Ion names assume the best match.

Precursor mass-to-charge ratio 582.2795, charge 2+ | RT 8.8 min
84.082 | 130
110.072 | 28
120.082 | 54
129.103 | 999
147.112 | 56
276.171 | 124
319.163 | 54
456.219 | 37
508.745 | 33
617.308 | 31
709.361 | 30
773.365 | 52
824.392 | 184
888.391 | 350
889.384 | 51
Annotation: 84.082 [immonium K-NH3], 110.072 [immonium H], 120.082 [immonium F], 129.103 [y1-H2O], 147.112 [y1], 276.171 [b2], 773.365 [b7], 888.391 [b8]
Likeliest peptide: KFHSAAMDEK
Estimated confidence: 85%
Modifications: none; Formula: C50H78N14O16S; Theoretical neutral mass: 1162.5441 Da; Share of listed intensity explained: 81%; Bonds covered: 4 of 9; From protein: Outer kinetochore KNL1 complex subunit KNL1 (KNL1, Q8NG31); Position in protein: 1272-1281; Observed mass: 1162.544 Da; Termini: one end was not made by the enzyme; Order not shown by the fragments: K1-F2, H3-M7

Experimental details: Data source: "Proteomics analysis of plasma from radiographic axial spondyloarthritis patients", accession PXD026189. In terms of species, the sample is from Homo sapiens. Plasma proteomics of biologic-naive axial spondyloarthritis patients before and during treatment with the TNF inhibitor adalimumab, sampled at baseline, day 3-5, week 2 and week 14. Patients were classified as responders or non-responders by ASAS20 at week 14 to find markers of treatment effect and response. Sample details: material: depleted plasma; treatment: adalimumab; clinical group: axial spondyloarthritis, non-responder. Proteins were digested with trypsin. MS used: Q Exactive HF.